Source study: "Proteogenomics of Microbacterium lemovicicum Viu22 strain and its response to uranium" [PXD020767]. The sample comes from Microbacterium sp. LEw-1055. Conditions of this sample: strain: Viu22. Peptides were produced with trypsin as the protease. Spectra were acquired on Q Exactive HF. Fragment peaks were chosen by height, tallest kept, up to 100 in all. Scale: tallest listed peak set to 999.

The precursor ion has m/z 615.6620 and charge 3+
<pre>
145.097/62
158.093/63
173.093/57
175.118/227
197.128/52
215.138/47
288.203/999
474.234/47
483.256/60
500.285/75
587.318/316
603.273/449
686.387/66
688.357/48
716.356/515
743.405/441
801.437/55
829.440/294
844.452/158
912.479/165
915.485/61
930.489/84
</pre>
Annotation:
y1+ +R 175.118
y2+ +L 288.203
y4+ +PD 500.285
y5+ +S 587.318
y6+ +V 686.387
y7+ +G 743.405
y8+ +T 844.452
y9+ +A 915.485
b4+ 474.234
b5+ +E 603.273
b6+ +I 716.356
b7+ +L 829.440
b8+ +T 930.489
y1-NH3+ 158.093
y4-NH3+ 483.256
b8-H2O+ 912.479
a6+ 688.357
TA-CO internal 145.097
TA internal 173.093
LT-H2O internal 197.128
LT internal 215.138
Matches: {"TRSEEILTATGVSPDLR": "99%"}
Theoretical neutral mass: 1843.9640 Da
Share of listed intensity explained: 99%
Measured neutral mass: 1843.964 Da
Order not fixed by the main ion series: T1-E4, P14-D15